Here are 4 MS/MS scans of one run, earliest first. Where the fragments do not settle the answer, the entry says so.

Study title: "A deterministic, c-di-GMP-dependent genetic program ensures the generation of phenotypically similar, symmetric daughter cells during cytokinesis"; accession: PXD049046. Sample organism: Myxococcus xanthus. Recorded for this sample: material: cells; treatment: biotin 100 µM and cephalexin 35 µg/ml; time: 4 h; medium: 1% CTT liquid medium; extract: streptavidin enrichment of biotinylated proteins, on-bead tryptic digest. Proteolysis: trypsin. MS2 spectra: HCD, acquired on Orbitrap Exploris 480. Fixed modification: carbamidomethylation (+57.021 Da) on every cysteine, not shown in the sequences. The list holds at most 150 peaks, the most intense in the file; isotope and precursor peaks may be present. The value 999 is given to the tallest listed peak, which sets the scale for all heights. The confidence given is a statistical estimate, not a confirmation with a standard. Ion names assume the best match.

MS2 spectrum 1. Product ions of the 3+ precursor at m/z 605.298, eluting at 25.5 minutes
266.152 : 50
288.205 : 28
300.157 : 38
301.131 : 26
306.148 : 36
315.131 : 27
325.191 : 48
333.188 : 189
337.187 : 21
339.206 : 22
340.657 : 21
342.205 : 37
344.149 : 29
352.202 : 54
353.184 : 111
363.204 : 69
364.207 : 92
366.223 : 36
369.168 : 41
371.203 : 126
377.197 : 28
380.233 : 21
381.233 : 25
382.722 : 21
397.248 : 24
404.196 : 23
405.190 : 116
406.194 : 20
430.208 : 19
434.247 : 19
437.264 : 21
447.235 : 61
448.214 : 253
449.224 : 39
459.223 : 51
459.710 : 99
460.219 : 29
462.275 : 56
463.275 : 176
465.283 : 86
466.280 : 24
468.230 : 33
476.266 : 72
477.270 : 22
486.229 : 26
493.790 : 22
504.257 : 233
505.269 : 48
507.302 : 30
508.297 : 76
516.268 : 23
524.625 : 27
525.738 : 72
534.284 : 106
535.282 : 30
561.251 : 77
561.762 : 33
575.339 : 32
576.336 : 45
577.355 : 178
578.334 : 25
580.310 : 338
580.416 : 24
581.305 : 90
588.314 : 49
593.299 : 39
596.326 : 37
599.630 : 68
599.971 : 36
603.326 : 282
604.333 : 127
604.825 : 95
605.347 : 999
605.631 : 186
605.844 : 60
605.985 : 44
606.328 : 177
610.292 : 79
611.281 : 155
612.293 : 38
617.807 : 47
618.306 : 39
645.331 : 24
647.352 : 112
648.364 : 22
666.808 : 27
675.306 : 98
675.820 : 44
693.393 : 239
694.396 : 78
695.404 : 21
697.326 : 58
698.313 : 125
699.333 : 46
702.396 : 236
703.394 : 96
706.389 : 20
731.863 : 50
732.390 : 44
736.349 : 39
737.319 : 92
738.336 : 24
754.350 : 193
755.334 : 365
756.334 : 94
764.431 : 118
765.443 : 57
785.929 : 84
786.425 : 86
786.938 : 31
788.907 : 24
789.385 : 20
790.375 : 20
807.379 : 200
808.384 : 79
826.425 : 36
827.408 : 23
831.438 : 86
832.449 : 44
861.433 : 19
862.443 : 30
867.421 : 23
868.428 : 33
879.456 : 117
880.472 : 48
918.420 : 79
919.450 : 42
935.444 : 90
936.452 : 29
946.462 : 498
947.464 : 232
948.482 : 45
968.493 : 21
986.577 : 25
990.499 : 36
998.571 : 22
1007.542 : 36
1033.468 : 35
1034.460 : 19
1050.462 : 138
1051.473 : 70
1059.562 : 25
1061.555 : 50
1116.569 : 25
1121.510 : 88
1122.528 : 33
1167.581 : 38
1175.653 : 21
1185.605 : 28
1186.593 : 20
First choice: unassigned

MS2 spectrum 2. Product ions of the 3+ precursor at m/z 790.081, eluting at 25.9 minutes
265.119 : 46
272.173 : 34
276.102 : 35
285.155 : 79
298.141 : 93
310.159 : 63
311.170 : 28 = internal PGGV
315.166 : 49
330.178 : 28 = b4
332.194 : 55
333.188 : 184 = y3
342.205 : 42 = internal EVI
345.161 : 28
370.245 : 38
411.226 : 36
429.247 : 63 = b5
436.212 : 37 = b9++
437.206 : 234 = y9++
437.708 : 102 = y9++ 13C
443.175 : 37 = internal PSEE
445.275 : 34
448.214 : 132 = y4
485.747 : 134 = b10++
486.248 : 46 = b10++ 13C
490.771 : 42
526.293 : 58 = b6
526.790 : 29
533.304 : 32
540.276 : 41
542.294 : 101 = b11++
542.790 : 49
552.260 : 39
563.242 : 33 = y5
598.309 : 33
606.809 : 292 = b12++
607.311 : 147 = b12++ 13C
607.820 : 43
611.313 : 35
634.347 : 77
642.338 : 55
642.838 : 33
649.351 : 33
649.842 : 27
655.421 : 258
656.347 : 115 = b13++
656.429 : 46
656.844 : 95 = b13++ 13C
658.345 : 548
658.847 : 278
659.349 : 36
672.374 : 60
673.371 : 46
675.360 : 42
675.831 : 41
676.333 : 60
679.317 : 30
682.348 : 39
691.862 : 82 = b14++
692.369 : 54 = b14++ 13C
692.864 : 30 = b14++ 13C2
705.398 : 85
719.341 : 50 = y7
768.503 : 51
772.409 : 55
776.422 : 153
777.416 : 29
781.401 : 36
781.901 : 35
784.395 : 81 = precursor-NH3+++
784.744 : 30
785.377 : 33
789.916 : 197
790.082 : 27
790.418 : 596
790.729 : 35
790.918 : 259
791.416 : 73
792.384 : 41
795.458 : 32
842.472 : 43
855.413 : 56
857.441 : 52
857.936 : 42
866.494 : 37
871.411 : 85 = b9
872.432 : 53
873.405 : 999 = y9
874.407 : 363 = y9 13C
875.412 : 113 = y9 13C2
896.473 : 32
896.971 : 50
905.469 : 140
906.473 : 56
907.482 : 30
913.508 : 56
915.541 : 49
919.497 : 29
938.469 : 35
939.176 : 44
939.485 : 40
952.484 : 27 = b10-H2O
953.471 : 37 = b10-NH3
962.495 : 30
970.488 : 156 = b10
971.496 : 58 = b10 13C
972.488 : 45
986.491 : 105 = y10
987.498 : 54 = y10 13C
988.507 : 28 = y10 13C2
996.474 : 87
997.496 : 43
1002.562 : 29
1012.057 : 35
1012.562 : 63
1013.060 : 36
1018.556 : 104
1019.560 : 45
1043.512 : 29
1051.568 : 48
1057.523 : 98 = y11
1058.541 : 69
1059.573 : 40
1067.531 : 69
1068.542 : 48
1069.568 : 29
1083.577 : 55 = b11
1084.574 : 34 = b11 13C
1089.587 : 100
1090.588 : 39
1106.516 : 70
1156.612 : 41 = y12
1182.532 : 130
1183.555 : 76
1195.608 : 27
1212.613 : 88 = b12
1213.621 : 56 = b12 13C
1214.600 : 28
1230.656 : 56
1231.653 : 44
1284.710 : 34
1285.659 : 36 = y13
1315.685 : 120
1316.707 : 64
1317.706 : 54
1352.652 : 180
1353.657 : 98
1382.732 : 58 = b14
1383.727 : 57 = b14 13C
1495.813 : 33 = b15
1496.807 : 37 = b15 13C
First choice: GSGKVPSEEVIEVAIPGGVDN[Deamidated]GTR
Probability: 0.70
Could also be: nothing close

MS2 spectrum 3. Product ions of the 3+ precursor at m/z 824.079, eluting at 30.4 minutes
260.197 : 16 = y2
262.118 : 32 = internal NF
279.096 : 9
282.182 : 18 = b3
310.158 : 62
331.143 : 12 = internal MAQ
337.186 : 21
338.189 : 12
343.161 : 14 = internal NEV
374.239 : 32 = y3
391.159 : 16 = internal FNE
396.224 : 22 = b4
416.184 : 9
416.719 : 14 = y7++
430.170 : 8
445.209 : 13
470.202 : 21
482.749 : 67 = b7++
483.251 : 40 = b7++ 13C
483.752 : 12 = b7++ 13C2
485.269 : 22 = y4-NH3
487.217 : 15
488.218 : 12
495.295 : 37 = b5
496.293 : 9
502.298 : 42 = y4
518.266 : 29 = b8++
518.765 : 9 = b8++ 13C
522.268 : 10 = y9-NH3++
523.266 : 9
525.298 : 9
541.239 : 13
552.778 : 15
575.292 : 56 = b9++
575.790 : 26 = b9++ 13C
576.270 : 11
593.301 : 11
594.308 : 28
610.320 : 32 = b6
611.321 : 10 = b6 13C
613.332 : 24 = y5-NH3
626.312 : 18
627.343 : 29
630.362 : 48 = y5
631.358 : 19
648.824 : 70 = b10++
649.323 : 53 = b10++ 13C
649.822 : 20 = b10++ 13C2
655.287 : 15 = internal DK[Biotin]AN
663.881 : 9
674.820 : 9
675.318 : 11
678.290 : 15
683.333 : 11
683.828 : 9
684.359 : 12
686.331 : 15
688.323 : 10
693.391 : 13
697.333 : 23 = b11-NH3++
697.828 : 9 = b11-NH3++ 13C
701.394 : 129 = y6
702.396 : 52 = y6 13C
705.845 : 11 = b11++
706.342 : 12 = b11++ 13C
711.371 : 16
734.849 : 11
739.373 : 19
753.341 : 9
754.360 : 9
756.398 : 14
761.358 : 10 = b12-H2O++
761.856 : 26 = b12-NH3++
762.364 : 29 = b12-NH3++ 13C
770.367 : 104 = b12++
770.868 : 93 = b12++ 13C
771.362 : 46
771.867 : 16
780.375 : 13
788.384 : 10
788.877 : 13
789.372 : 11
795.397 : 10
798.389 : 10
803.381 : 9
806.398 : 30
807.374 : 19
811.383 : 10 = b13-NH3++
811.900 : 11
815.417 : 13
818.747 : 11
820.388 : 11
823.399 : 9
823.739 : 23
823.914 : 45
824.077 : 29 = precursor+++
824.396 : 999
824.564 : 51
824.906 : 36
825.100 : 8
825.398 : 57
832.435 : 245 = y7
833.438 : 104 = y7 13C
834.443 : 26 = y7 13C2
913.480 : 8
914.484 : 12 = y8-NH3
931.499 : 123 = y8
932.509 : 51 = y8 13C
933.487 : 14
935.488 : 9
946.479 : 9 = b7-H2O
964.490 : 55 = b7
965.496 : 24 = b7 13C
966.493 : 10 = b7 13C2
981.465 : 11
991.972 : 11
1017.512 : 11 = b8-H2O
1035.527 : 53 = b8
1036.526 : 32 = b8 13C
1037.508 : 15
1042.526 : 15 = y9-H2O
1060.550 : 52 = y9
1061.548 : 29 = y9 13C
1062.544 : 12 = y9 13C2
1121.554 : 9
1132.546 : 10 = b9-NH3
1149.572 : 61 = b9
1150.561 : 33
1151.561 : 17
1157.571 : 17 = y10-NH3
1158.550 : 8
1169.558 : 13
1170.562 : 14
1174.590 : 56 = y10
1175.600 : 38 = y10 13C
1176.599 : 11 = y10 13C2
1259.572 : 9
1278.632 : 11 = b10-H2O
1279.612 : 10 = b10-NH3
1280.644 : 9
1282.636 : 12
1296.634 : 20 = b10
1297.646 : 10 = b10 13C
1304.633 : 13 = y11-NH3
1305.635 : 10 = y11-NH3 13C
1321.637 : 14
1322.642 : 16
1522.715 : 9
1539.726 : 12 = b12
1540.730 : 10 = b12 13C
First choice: APINVDK[Biotin]ANFNEVMAQQNLK
Probability: 0.90
Could also be: nothing close
Calculated mass: 2469.2144 Da | Cleavages seen: 16 of 19 | Protein match: Type VI secretion system contractile sheath small subunit (tssB, A0A4Y6B727) | Position in protein: 53-72 | Order not fixed by the main ion series: A1-I3, L19-K20

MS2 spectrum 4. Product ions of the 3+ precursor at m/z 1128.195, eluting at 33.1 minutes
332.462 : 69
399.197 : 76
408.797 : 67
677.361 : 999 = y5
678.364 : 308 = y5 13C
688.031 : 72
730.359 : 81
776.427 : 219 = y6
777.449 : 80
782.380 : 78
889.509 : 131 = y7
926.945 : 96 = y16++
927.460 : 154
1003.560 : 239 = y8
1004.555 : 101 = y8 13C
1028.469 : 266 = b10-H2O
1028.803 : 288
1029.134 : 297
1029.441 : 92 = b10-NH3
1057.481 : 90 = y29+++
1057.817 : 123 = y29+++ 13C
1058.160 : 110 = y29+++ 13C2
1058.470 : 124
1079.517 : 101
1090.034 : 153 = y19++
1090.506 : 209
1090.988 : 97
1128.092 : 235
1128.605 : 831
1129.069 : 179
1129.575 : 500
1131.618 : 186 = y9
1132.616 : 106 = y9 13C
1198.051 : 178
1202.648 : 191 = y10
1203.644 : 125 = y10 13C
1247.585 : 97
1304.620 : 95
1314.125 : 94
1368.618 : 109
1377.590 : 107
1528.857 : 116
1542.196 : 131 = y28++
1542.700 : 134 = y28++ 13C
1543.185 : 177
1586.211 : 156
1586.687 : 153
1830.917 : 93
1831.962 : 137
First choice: LVSPSFQDDGGTPNDPSDDLTAQNLVPYLER with a sodium ion in place of a proton (+21.982 Da); the site is not settled
Probability: 0.40
Could also be: nothing close